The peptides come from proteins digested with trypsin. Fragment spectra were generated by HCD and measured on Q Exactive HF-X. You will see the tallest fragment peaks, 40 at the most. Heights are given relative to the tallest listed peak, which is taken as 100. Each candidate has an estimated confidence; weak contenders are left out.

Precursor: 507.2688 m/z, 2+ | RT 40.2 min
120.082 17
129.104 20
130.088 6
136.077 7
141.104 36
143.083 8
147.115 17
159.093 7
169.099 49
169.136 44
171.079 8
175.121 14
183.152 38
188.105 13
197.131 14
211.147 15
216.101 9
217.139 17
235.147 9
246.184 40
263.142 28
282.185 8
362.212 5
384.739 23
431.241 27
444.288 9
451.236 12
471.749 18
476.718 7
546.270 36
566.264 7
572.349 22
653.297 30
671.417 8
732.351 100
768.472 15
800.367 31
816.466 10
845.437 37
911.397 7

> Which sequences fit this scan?
- APIWDANAR	high

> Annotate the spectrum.
732.351: y6
169.099: b2
183.152: internal-PI-CO
845.437: y7
141.104: a2
546.270: y5
431.241: y4
471.749: y8^2
211.147: internal-PI
175.121: y1
282.185: b3
159.093: W immonium
Apparently also in the isolation window: NTFSDFER, 2+, precursor 508.24. Ions: b2 216.101, y3 451.236, y4 566.264, y5 653.297, y6 800.367